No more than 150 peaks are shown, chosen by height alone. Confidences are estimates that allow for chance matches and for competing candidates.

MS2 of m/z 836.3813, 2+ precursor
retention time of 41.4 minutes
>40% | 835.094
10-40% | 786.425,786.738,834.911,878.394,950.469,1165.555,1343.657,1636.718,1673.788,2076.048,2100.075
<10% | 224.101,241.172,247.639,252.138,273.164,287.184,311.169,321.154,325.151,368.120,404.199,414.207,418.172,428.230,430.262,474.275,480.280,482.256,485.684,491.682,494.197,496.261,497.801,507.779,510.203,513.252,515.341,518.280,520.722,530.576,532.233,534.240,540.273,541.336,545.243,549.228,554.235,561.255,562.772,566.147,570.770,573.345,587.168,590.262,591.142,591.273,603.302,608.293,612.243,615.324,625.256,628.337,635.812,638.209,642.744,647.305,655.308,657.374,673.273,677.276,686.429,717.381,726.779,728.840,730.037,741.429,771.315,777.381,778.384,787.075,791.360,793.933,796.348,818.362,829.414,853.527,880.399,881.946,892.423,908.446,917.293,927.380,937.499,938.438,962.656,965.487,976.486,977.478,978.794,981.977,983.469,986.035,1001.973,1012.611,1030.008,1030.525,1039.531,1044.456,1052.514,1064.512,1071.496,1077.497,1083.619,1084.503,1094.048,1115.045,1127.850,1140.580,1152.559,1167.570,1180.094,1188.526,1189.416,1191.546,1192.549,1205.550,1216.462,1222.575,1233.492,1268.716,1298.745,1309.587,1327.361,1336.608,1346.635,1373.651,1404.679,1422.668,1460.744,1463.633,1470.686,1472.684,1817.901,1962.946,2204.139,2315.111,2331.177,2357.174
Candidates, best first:
  GASFGSTSVSGSEPVM[+15.9949]R | 90%
PTMs: oxidation on M16
Theoretical neutral mass: 1670.7570 Da
Precursor mass error: -5.4 ppm
Matched intensity: 10%
Cleavages seen: 9 of 16
Protein: Stonin-2 (STON2, Q8WXE9)
Location: 760-776
Protein's organism: Homo sapiens
Neutral mass: 1670.748 Da
Explained peaks:
- 404.199: y3-NH3
- 518.280: y4
- 590.262: b7-H2O
- 655.308: y13²⁺
- 677.276: b8-H2O
- 728.840: y14²⁺
- 791.360: y7
- 878.394: y8
- 938.438: b11
- 977.478: y9
- 1064.512: y10
- 1165.555: y11
- 1309.587: y13

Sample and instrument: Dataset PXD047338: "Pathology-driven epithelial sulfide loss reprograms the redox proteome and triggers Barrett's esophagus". The biological material was derived from Homo sapiens. Experimental condition: material: esophageal biopsy. Cleavage enzyme: trypsin. MS used: timsTOF Pro 2.